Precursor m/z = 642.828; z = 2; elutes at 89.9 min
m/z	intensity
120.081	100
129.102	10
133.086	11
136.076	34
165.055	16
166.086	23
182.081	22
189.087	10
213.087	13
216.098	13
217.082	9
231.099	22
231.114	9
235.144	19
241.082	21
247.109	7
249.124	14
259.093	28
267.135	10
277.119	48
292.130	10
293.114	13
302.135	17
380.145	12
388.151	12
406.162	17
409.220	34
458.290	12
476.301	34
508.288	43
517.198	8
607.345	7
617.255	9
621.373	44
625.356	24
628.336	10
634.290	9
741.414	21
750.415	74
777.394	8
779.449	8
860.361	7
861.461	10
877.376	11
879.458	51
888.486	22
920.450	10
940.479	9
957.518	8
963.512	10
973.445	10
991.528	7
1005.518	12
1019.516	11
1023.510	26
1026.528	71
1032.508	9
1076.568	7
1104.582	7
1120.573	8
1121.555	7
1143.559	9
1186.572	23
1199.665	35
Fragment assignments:
imm(F) 120.08
imm(Y) 136.08
b7 888.49
y1 182.08
b6 741.41
y2-NH3 293.11
y3-NH3 380.15
y2-H2O 292.13
b5 628.34
b8-H2O 957.52
Rank 1: KELEQLFSQY - fairly high, 90%
Mods: none
Molecular formula: C59H89N13O19
Monoisotopic mass: 1283.6398 Da
Explained intensity: 20%
Backbone bonds with an ion: 4 of 9
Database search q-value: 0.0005
Neutral mass: 1283.641 Da
Order not fixed by the main ion series: K1-Q5, S8-Q9
Another precursor seems to contribute: EEFEELVRAY, 2+, precursor 642.81. Ions: b2 259.09, b3 406.16, y3 409.22, y4 508.29, y5 621.37, y6 750.42, y7 879.46, y8 1026.53

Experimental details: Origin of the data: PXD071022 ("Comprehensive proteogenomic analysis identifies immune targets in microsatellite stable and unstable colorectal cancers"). The sample was taken from Homo sapiens. No protease was used to prepare these peptides. The instrument was Orbitrap Ascend.